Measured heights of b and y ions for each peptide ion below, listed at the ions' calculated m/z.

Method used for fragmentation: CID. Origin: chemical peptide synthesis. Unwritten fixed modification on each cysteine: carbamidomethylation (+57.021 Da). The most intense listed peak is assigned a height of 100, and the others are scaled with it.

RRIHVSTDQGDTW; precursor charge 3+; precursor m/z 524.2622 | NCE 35
- 205.097 | 15.0 y1
- 306.145 | 14.0 y2
- 331.714 | 2.0 b5++
- 426.294 | 1.0 b3
- 483.267 | 27.0 b8++
- 547.297 | 14.0 b9++
- 575.807 | 7.0 b10++
- 606.252 | 4.0 y5
- 633.321 | 36.0 b11++
- 662.421 | 4.0 b5
- 683.845 | 100.0 b12++

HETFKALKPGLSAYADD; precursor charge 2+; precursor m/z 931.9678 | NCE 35
- 368.156 | 15.0 b3
- 483.172 | 2.0 y4
- 515.225 | 9.0 b4
- 554.209 | 2.0 y5
- 641.241 | 3.0 y6
- 643.320 | 12.0 b5
- 655.367 | 3.0 b12++
- 690.885 | 6.0 b13++
- 714.357 | 12.0 b6
- 748.393 | 3.0 y14++
- 754.325 | 2.0 y7
- 772.417 | 20.0 b14++
- 798.917 | 4.0 y15++
- 807.936 | 36.0 b15++
- 811.347 | 4.0 y8
- 827.441 | 53.0 b7
- 865.449 | 100.0 b16++
- 908.400 | 77.0 y9
- 955.536 | 36.0 b8
- 1036.495 | 21.0 y10
- 1052.589 | 2.0 b9
- 1109.610 | 2.0 b10
- 1149.579 | 11.0 y11
- 1220.616 | 22.0 y12
- 1222.694 | 10.0 b11
- 1309.726 | 3.0 b12
- 1348.711 | 6.0 y13
- 1380.763 | 4.0 b13
- 1495.779 | 11.0 y14

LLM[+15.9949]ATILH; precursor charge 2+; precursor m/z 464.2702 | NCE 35
- 156.077 | 5.0 y1
- 227.175 | 26.0 b2
- 269.161 | 3.0 y2
- 351.186 | 30.0 y6++
- 374.211 | 15.0 b3
- 382.245 | 8.0 y3
- 407.728 | 24.0 y7++
- 445.248 | 6.0 b4
- 483.293 | 12.0 y4
- 546.296 | 4.0 b5
- 554.330 | 42.0 y5
- 659.380 | 2.0 b6
- 701.365 | 100.0 y6
- 772.464 | 2.0 b7
- 814.449 | 3.0 y7

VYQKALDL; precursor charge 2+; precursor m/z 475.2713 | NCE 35
- 247.129 | 18.5 y2
- 263.139 | 33.3 b2
- 344.205 | 14.8 y6++
- 391.198 | 11.1 b3
- 409.724 | 74.1 b7++
- 425.737 | 18.5 y7++
- 431.250 | 7.4 y4
- 559.345 | 25.9 y5
- 590.330 | 7.4 b5
- 687.404 | 100.0 y6
- 703.414 | 25.9 b6
- 818.441 | 33.3 b7
- 850.467 | 7.4 y7

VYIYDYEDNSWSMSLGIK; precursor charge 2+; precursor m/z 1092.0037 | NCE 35
- 317.218 | 7.0 y3
- 376.223 | 10.0 b3
- 430.302 | 11.0 y4
- 504.763 | 3.0 y9++
- 517.334 | 52.0 y5
- 539.286 | 9.0 b4
- 561.784 | 2.0 y10++
- 619.298 | 2.0 y11++
- 648.375 | 43.0 y6
- 654.313 | 22.0 b5
- 683.819 | 4.0 y12++
- 735.407 | 100.0 y7
- 765.351 | 8.0 y13++
- 817.377 | 29.0 b6
- 822.864 | 3.0 y14++
- 904.396 | 38.0 y15++
- 921.486 | 53.0 y8
- 946.419 | 43.0 b7
- 960.938 | 59.0 y16++
- 1008.518 | 54.0 y9
- 1042.469 | 5.0 y17++
- 1061.446 | 31.0 b8
- 1122.561 | 41.0 y10
- 1175.489 | 18.0 b9
- 1237.588 | 87.0 y11
- 1262.521 | 17.0 b10
- 1366.631 | 78.0 y12
- 1448.600 | 29.0 b11
- 1529.694 | 52.0 y13
- 1535.633 | 9.0 b12
- 1644.721 | 54.0 y14
- 1666.673 | 15.0 b13
- 1753.705 | 4.0 b14
- 1807.784 | 32.0 y15
- 1866.789 | 10.0 b15
- 1920.868 | 7.0 y16
- 1923.811 | 4.0 b16

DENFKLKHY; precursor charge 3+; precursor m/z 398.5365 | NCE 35
- 182.081 | 33.0 y1
- 245.077 | 11.0 b2
- 280.663 | 4.0 y4++
- 317.645 | 3.0 b5++
- 319.140 | 12.0 y2
- 344.711 | 6.0 y5++
- 359.120 | 3.0 b3
- 374.187 | 2.0 b6++
- 418.245 | 14.0 y6++
- 438.235 | 1.0 b7++
- 447.235 | 2.0 y3
- 475.266 | 100.0 y7++
- 506.188 | 6.0 b4
- 506.764 | 25.0 b8++
- 539.788 | 36.0 y8++
- 560.319 | 4.0 y4
- 688.414 | 2.0 y5
- 747.367 | 1.0 b6
- 875.462 | 3.0 b7

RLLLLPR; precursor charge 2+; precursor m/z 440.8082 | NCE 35
- 175.119 | 20.0 y1
- 270.192 | 3.0 b2
- 272.172 | 13.0 y2
- 383.277 | 6.0 b3
- 385.256 | 10.0 y3
- 496.361 | 20.0 b4
- 498.340 | 16.0 y4
- 609.445 | 100.0 b5
- 611.424 | 41.0 y5
- 706.497 | 20.0 b6
- 724.508 | 58.0 y6

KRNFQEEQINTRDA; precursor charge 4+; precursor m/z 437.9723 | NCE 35
- 288.640 | 3.0 y5++
- 345.182 | 4.0 y6++
- 354.177 | 7.0 b8+++
- 361.183 | 1.0 y3
- 391.872 | 8.0 b9+++
- 429.886 | 66.0 b10+++
- 462.231 | 7.0 y4
- 463.569 | 3.0 b11+++
- 466.733 | 3.0 b7++
- 530.762 | 100.0 b8++
- 553.945 | 2.0 b13+++
- 576.274 | 15.0 y5
- 587.304 | 12.0 b9++
- 644.326 | 2.0 b10++

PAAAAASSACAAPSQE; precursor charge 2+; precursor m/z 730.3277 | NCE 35
- 276.119 | 2.0 y2
- 363.151 | 2.0 y3
- 382.208 | 1.0 b5
- 453.246 | 4.0 b6
- 460.204 | 81.0 y4
- 531.241 | 18.0 y5
- 540.278 | 3.0 b7
- 602.278 | 5.0 y6
- 627.310 | 2.0 b8
- 698.347 | 9.0 b9
- 762.309 | 9.0 y7
- 833.346 | 3.0 y8
- 858.377 | 5.0 b10
- 920.378 | 4.0 y9
- 929.415 | 20.0 b11
- 1000.452 | 100.0 b12
- 1007.410 | 5.0 y10
- 1078.447 | 2.0 y11
- 1149.484 | 2.0 y12
- 1184.536 | 2.0 b14